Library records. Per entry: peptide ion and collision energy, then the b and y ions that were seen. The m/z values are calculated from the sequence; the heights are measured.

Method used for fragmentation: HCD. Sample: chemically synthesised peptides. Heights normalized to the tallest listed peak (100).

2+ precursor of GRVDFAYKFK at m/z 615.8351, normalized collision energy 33
147.113 43.90 (y1)
294.181 58.54 (y2)
422.276 9.05 (y3)
428.225 20.36 (b4)
542.782 47.07 (b9^2)
575.294 7.96 (b5)
646.331 32.18 (b6)
803.445 7.58 (y6)
809.394 73.14 (b7)
937.489 100.00 (b8)
1084.557 11.79 (b9)

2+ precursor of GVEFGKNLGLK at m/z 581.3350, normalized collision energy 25
147.113 23.65 (y1)
157.097 51.90 (b2)
260.197 5.86 (y2)
286.140 39.11 (b3)
317.218 9.16 (y3)
336.724 0.40 (y6^2)
365.235 1.03 (y7^2)
423.229 0.53 (b8^2)
430.302 4.13 (y4)
433.208 5.53 (b4)
438.769 52.00 (y8^2)
451.740 2.21 (b9^2)
490.230 2.82 (b5)
503.290 100.00 (y9^2)
508.282 1.21 (b10^2)
544.345 13.83 (y5)
552.824 9.19 (y10^2)
618.325 2.23 (b6)
672.440 9.84 (y6)
729.462 57.57 (y7)
732.367 3.01 (b7)
845.452 5.62 (b8)
876.530 53.91 (y8)
902.473 8.84 (b9)
1005.573 34.38 (y9)
1015.557 16.49 (b10)

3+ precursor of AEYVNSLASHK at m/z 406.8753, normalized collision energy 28
147.113 21.74 (y1)
201.087 48.71 (b2)
284.172 21.52 (y2)
364.150 16.97 (b3)
371.204 21.98 (y3)
378.704 17.02 (y7^2)
428.238 24.52 (y8^2)
442.241 72.66 (y4)
509.769 60.55 (y9^2)
555.325 21.75 (y5)
574.291 11.90 (y10^2)
642.357 32.59 (y6)
664.294 9.59 (b6)
756.400 100.00 (y7)
855.468 18.70 (y8)